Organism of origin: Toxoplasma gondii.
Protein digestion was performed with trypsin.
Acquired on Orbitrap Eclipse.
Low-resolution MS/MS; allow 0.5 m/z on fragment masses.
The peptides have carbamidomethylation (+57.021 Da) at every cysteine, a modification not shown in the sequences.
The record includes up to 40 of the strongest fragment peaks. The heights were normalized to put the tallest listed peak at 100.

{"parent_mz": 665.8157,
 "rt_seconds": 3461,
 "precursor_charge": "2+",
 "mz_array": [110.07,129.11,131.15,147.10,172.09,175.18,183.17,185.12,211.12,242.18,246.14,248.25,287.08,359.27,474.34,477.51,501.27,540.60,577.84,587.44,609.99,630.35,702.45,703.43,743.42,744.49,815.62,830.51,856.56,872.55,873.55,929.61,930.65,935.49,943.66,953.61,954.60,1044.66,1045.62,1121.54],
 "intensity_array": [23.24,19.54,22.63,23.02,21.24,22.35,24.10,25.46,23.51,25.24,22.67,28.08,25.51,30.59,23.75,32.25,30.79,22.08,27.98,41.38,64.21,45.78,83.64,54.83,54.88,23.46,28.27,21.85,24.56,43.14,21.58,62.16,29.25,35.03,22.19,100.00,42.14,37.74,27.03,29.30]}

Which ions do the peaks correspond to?
175.18 (y1 +R) | 246.14 (y2 +A) | 359.27 (y3 +L) | 474.34 (y4 +D) | 587.44 (y5 +L) | 702.45 (y6 +D) | 815.62 (y7 +I) | 872.55 (y8 +G) | 929.61 (y9 +G) | 1044.66 (y10 +D) | 172.09 (b3 +GGG) | 287.08 (b4 +D) | 873.55 (y8 iso1) | 930.65 (y9 iso1) | 1045.62 (y10 iso1)

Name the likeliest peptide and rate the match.
GGGDDGGIDLDLAR - 0.99

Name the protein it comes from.
Uncharacterized protein (TGRH88_079600, A0A7J6K529), residues 10 to 23.

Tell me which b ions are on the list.
b3 and b4.

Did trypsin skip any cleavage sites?
Count: 0.

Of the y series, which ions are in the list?
y1, y2, y3, y4, y5, y6, y7, y8, y9 and y10.